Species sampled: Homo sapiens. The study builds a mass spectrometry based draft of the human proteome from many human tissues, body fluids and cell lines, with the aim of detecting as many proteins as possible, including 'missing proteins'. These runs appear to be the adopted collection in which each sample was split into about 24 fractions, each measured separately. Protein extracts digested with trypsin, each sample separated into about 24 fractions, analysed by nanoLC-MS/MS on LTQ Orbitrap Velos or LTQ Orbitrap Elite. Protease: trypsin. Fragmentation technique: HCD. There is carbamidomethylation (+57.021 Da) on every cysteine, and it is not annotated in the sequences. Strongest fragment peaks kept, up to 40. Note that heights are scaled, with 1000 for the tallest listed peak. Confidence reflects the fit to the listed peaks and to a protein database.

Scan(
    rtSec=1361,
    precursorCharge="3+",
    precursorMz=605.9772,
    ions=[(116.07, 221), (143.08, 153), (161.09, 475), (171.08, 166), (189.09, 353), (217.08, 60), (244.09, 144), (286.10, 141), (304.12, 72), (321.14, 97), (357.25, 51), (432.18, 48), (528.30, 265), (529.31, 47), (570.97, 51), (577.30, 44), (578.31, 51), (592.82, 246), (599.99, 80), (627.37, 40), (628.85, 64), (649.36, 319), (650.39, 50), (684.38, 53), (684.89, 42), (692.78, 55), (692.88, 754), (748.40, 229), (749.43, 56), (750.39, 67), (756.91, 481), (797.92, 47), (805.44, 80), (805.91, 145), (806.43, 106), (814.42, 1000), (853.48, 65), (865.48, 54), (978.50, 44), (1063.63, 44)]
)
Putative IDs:
1. STDQSLEPERLERQK (90%)
PTMs: none
Theoretical neutral mass: 1814.9123 Da
Error: -1.4 ppm
Matched intensity: 75%
Bonds covered: 6 of 14
Organism: Homo sapiens
Identified fragments: y8(2+) = 528.30, y9(2+) = 592.82, y10(2+) = 649.36, y11(2+) = 692.88, y12(2+) = 756.91, y13(2+) = 814.42, b2 = 189.09, b3 = 304.12, b4 = 432.18, y12-NH3(2+) = 748.40, y13-NH3(2+) = 805.91, b2-H2O = 171.08, b3-H2O = 286.10, a2 = 161.09, int TD = 217.08, int DQ = 244.09